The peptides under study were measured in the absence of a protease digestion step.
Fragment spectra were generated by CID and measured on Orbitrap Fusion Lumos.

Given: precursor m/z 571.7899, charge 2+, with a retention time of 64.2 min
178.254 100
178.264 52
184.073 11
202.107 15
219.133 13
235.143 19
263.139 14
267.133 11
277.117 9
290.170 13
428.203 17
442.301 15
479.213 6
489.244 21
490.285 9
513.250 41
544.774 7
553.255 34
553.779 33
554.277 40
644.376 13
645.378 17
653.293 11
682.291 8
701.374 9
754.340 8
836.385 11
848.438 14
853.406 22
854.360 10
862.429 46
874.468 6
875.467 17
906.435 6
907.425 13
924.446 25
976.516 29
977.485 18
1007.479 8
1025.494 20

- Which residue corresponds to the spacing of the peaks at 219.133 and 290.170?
  The spacing comes out at 71.037. That corresponds to alanine (A), residue mass 71.037.

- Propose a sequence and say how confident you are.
  YVFENTVATV, 0.99

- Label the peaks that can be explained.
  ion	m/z
y2+	219.133
a2+	235.143
b2+	263.139
y3+	290.170
y5+	490.285
b5+	653.293
b6+	754.340
b7-NH3+	836.385
b7+	853.406
y8-H2O+	862.429
b8-H2O+	906.435
b8-NH3+	907.425
b8+	924.446
b9-H2O+	1007.479
b9+	1025.494

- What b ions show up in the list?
  b2, b5, b6, b7, b8 and b9.

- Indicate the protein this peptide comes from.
  Alanine--tRNA ligase, cytoplasmic (AARS1, P49588), residues 497 to 506.